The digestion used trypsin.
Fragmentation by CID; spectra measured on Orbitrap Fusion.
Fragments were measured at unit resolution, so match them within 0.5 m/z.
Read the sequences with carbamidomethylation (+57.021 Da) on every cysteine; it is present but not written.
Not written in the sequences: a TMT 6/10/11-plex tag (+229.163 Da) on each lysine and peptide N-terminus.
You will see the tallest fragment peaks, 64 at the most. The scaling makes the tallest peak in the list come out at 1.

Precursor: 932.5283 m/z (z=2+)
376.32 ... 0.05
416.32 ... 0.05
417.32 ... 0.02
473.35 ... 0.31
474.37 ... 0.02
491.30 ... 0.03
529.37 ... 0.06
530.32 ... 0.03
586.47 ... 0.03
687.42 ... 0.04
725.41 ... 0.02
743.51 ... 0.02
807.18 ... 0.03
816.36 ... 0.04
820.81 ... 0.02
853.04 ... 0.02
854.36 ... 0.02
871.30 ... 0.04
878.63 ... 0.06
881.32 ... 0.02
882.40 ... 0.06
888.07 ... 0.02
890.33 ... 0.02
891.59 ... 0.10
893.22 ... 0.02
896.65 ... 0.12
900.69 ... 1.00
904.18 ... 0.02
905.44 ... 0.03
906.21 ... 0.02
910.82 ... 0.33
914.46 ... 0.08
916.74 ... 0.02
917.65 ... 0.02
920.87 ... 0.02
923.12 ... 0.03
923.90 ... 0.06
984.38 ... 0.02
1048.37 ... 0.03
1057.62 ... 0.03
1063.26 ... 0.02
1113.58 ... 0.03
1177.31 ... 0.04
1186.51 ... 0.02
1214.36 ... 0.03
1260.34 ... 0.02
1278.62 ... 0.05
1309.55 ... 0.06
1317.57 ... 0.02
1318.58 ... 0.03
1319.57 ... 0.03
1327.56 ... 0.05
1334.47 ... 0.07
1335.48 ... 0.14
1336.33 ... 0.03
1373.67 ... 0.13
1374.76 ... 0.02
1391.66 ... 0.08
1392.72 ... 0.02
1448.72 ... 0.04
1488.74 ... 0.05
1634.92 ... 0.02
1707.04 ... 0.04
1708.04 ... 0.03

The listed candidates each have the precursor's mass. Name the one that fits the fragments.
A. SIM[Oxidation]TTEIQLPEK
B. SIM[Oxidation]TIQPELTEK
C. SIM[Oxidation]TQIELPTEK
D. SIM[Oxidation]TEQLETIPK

D, peptide SIM[Oxidation]TEQLETIPK. Matched b and y ions by option: 3 for A, 4 for B, 7 for C and 14 for D.

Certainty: 99%
Fragment ions:
473.35 → y2
1373.67 → b10-18
1391.66 → b10
529.37 → y7^2+
1278.62 → b9
376.32 → y1
1488.74 → b11
816.36 → y5
687.42 → y4
586.47 → y3
807.18 → b5
1048.37 → b7
1057.62 → y7
474.37 → y2 M+1
1392.72 → b10 M+1